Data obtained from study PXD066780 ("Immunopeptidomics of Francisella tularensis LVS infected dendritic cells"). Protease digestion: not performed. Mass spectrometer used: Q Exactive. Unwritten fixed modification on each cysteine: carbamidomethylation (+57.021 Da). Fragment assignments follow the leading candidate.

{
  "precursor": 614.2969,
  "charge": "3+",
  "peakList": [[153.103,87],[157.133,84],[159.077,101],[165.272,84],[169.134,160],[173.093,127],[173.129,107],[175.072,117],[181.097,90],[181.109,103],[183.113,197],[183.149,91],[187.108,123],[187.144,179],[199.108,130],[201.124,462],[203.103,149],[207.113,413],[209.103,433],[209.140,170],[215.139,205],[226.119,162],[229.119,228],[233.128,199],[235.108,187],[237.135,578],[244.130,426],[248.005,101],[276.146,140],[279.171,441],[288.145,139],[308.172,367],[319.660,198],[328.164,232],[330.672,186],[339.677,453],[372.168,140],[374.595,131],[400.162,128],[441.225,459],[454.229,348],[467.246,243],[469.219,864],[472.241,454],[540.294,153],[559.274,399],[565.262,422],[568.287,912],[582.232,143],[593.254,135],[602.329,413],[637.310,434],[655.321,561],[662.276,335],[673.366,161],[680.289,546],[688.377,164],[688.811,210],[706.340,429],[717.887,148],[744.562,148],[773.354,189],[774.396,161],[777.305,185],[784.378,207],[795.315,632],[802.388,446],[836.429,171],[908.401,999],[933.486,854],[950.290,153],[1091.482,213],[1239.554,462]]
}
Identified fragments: 908.401 (b8), 568.287 (internal PYAHV), 469.219 (internal PYAH), 933.486 (y8), 655.321 (internal PYAHVS), 201.124 (a2), 1239.554 (b11), 472.241 (b4), 279.171 (y2), 706.340 (b6), 602.329 (y5), 559.274 (b5), 308.172 (internal AHV), 454.229 (b4-H2O), 467.246 (y8^2), 229.119 (b2), 688.811 (b12^2), 773.354 (b14-NH3^2), 836.429 (y7), 673.366 (y6), 372.168 (internal YAH)
Matches: {"LDKDSFSDPYAHVSFL": "confident"}
Chemical formula: C85H121N19O27
Calculated monoisotopic mass: 1839.8679 Da
Backbone bonds with an ion: 10 of 15
Protein match: Myoferlin (Myof, Q69ZN7)
Observed mass: 1839.869 Da